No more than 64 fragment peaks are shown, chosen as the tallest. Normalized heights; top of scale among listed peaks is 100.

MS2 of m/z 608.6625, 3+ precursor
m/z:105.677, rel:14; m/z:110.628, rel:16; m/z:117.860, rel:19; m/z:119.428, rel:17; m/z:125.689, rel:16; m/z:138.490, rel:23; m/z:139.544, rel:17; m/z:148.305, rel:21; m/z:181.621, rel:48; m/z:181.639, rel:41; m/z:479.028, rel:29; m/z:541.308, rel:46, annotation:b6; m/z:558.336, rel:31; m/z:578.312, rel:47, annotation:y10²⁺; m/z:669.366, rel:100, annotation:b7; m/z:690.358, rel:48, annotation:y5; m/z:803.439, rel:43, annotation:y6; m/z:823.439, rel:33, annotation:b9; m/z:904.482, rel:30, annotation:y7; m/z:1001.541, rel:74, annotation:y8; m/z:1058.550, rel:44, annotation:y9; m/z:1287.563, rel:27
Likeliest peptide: KGVQGAQPGPTLDWITR (prob. 0.45); or KGVQGAQPGPTLDWLTR (prob. 0.45)
Precursor neutral mass: 1822.966 Da

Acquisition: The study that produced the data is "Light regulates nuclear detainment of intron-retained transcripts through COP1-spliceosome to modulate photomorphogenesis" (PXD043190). Sampled organism(s): Arabidopsis thaliana. Experimental condition: genotype: DCS1 overexpression (YFP tag); treatment: immunoprecipitation bait DCS1 (YFP tag). Digestion of the proteins employed trypsin. For these measurements the instrument was Orbitrap Fusion and fragmentation was done by HCD.